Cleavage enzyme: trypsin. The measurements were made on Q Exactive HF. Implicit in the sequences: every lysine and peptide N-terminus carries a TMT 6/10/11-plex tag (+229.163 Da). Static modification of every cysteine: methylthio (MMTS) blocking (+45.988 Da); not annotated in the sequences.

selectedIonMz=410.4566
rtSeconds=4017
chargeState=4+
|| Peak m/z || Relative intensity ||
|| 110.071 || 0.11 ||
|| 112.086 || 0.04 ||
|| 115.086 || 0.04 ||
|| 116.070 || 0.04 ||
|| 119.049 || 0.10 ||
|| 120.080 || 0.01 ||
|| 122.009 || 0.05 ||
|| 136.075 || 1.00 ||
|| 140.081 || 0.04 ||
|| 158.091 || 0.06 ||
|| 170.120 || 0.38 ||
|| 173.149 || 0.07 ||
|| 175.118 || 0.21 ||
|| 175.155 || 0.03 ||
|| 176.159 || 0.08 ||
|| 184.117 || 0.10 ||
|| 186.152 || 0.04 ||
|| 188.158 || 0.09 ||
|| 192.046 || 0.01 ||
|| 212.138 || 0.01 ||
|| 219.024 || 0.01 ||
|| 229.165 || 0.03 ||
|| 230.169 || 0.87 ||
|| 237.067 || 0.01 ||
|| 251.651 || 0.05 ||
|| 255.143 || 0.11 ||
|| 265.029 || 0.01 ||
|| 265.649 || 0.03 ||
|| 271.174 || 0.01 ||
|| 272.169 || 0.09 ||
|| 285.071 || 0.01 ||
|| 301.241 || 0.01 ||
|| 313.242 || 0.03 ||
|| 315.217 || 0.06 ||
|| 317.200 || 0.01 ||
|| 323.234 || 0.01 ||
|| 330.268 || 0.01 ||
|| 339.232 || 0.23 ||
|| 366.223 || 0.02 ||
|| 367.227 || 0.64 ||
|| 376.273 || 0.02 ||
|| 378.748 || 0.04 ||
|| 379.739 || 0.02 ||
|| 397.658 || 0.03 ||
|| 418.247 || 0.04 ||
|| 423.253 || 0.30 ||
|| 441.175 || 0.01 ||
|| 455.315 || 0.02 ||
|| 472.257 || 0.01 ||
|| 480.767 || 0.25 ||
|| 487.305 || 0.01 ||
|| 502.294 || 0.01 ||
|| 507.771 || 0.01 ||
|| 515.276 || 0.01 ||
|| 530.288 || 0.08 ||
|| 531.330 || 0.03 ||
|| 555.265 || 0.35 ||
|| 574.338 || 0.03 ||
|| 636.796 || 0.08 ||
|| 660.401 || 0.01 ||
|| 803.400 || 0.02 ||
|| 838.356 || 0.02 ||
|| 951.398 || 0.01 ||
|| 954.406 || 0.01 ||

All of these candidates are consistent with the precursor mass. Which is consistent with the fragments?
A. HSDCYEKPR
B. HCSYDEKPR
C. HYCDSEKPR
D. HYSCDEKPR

Candidate C. b and y ions that find a matching peak: 8 for A, 8 for B, 14 for C and 11 for D.

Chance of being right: 99%
Annotated peaks: y1 at 175.118, y2 at 272.169, y3²⁺ at 315.217, y4²⁺ at 379.739, y5²⁺ at 423.253, y6²⁺ at 480.767, y7²⁺ at 555.265, y8²⁺ at 636.796, b1 at 367.227, b1²⁺ at 184.117, b2 at 530.288, b2²⁺ at 265.649, b4²⁺ at 397.658, b5²⁺ at 441.175, y1-NH3 at 158.091, y2-NH3 at 255.143, y6-NH3²⁺ at 472.257, a1 at 339.232, a2 at 502.294, int. CD at 265.029, int. KP at 455.315, int. EK at 487.305, int. SEK at 574.338, immonium H at 110.071, immonium R-NH3 at 112.086, immonium Y at 136.075, cleaved tag at 230.169